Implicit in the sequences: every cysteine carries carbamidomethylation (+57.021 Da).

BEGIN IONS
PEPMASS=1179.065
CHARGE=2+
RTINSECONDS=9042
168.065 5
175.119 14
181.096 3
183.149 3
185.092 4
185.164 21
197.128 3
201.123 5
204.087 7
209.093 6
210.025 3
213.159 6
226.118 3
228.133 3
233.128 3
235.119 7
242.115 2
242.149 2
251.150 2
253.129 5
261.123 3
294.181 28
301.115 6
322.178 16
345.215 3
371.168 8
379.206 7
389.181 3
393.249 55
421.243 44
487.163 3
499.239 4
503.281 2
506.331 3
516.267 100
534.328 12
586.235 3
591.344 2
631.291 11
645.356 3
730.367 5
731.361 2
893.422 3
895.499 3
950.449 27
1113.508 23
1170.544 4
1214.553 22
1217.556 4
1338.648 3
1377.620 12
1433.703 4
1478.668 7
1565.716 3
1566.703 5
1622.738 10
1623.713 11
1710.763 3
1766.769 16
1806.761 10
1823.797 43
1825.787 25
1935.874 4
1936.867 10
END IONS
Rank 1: (pyro)-QPIVIGGSGSTYTYGYVDHGFR
Assignment confidence: 0.99
Alternative assignments: nothing close
Modifications: cyclisation to pyroglutamate on the N-terminus; Formula: C108H153N27O33; Calculated monoisotopic mass: 2356.1124 Da; Bonds covered: 18 of 21; Protein's organism: Schistosoma mansoni; Neutral mass: 2356.115 Da
Peak identities: 175.119 y1, 181.096 a2, 185.164 internal IV-CO, 209.093 b2, 213.159 internal IV, 228.133 internal IGG, 294.181 a3, 322.178 b3, 379.206 y3, 393.249 a4, 421.243 b4, 499.239 y4-NH3, 506.331 a5, 516.267 y4, 534.328 b5, 591.344 b6, 631.291 y5, 730.367 y6, 893.422 y7, 950.449 y8, 1113.508 y9, 1170.544 prec-NH3^2, 1214.553 y10, 1377.620 y11, 1478.668 y12, 1565.716 y13, 1622.738 y14, 1766.769 y16, 1806.761 y17-NH3, 1823.797 y17, 1936.867 y18

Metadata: Source organism: Schistosoma mansoni. The sample: material: male posterior third (back end); time: adult, 45 days after mouse infection; sex: male. Digestion was done with trypsin.